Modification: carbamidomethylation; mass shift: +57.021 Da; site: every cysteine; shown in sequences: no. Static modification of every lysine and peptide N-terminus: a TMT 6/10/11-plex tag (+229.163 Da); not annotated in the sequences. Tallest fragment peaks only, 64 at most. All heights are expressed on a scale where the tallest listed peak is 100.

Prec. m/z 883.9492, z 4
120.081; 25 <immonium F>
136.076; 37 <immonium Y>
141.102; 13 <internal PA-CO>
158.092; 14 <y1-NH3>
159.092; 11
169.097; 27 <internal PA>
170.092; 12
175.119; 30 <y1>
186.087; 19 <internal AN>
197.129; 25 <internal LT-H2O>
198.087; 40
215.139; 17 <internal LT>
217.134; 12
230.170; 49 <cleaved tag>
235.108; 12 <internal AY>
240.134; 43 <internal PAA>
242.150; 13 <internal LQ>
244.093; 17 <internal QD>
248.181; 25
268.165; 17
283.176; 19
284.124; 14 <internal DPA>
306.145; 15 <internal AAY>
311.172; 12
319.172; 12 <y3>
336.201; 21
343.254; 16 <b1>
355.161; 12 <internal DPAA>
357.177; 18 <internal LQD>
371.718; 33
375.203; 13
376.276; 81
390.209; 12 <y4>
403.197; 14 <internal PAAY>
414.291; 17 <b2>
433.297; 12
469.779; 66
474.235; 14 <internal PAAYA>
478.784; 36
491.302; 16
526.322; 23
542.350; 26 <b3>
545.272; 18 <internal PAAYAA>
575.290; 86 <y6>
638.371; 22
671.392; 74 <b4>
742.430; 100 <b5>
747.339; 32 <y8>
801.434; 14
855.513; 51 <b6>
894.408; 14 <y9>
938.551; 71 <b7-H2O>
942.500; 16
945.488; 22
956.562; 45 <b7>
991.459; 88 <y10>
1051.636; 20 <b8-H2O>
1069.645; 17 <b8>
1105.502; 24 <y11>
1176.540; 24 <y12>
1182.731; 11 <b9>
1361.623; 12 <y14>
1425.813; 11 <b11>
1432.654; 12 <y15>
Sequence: IAQEALTLLQDPAAYAAMANAANPFGDGQASGR (99%)
Mods: only the fixed ones | Elemental formula: C150[13C]4H243N42[15N]O50S | Error: +1.6 ppm | Intensity explained: 70% | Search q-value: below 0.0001 | Taxon: Synechococcus elongatus | Residues the ladder does not order: Q10-D11, P12-M18, N20-A21, G26-D27, G28-Q29, S31-G32

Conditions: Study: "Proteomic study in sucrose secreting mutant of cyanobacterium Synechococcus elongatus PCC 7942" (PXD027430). The specimen is from Synechococcus elongatus PCC 7942 = FACHB-805. Sample conditions: strain: PCC 7942. Peptides were generated by digestion with trypsin. The instrument was Q Exactive HF.